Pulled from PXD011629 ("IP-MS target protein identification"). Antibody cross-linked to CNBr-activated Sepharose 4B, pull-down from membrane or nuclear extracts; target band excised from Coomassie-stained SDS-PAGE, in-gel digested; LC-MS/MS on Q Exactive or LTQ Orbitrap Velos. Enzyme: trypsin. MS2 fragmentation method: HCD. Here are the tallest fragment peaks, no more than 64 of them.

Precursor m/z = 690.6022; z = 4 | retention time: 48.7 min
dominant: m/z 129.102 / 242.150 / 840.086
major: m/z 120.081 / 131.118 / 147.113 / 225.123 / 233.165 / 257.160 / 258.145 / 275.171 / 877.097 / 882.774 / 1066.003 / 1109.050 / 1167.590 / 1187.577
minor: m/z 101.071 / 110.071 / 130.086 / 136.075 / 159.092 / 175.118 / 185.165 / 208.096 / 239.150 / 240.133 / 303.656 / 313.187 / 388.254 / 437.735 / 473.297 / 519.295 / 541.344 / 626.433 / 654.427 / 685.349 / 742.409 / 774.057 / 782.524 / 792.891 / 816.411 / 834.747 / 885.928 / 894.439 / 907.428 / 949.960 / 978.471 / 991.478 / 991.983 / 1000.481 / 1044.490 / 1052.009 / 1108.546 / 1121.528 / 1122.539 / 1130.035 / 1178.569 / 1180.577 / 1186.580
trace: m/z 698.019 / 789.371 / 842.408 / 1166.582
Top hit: IQAQIDRFPIGDREGEWQTMIQK [high]
Share of listed intensity explained: 47%
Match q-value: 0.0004
From protein: Ran-binding protein 9 (RANBP9, Q96S59)
Position in protein: 349-371
Observed mass: 2758.380 Da
Order not shown by the fragments: Q4-F8, P9-I10, G11-T19
Marked peaks:
y1	147.113
y2	275.171
y3	388.254
y4	519.295
y13++	789.371
y15++	894.439
y20+++	816.411
y21+++	840.086
y22+++	882.774
b2	242.150
b3	313.187
b20++	1186.580
y1-H2O	129.102
y1-NH3	130.086
y2-H2O	257.160
y2-NH3	258.145
y15-NH3++	885.928
b2-NH3	225.123
Imm-Q	101.071
Imm-F	120.081
Imm-W	159.092